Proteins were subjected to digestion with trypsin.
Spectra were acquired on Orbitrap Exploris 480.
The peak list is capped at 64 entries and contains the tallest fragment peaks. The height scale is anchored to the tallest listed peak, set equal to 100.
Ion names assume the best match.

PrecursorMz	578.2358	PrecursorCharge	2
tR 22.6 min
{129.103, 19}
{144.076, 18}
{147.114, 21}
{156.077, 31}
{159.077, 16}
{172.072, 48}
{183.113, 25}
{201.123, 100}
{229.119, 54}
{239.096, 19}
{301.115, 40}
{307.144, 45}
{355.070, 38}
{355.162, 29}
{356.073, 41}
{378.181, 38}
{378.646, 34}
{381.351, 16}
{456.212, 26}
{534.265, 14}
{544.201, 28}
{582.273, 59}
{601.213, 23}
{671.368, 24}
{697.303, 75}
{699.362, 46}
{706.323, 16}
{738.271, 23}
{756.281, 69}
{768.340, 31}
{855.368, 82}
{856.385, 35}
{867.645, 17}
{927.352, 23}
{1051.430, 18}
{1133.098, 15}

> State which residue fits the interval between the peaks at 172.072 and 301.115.
It works out to 129.043, which fits glutamate (E) (residue mass 129.043).

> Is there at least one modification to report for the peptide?
Yep: carbamidomethylation on C10.

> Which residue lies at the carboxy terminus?
Lysine, written K.

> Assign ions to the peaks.
147.114: y1 +K | 307.144: y2 +C(+57.02) | 378.181: y3 +A | 582.273: y5 +GF | 697.303: y6 +D | 768.340: y7 +A | 855.368: y8 +S | 172.072: b2 +NG | 301.115: b3 +E | 129.103: y1-H2O | 144.076: a2

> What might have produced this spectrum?
NGESADGFAC(+57.02)K
How sure: highly likely
Other candidates: nothing close

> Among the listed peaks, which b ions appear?
b2 and b3.